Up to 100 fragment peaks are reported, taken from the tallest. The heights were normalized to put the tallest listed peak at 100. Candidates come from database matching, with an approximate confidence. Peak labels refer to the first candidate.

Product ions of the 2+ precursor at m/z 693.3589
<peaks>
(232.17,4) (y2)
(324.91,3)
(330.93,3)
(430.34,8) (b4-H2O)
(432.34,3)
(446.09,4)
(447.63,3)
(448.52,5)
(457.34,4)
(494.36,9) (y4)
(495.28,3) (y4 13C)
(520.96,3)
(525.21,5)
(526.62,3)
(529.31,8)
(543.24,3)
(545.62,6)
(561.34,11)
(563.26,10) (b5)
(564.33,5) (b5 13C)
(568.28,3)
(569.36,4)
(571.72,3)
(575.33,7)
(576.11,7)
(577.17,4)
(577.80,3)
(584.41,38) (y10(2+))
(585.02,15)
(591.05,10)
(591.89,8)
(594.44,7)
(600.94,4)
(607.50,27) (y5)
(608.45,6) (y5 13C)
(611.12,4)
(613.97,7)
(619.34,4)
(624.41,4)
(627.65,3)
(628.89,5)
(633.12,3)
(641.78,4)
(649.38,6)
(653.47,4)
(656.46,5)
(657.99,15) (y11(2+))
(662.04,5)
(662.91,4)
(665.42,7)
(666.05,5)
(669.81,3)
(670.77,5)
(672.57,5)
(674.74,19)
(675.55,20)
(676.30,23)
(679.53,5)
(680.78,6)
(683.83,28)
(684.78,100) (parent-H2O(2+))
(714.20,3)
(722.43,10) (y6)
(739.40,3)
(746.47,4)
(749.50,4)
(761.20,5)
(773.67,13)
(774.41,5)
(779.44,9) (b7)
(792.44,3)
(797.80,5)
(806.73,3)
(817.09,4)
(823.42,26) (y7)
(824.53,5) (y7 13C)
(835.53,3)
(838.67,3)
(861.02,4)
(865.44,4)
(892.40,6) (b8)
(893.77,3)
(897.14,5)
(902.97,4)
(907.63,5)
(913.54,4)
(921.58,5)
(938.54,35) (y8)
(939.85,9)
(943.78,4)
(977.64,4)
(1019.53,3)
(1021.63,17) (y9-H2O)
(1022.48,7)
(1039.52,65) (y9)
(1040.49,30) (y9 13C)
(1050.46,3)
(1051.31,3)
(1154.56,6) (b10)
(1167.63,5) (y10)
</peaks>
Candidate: AFKTDTDLYVGR
Chance of being right: 99%
Molecular formula: C62H96N16O20
Theoretical neutral mass: 1384.6987 Da
Precursor error: +3.3 ppm
Bonds covered: 9 of 11
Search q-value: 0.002
Residues the ladder does not order: Y9-V10, G11-R12

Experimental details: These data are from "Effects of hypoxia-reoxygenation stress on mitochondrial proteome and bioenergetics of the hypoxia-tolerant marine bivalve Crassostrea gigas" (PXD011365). Organism(s): Magallana gigas. Recorded for this sample: material: gill mitochondria. Cleaved with trypsin. Peptide fragmentation: CID. Fragments were measured at unit resolution, so match them within 0.5 m/z.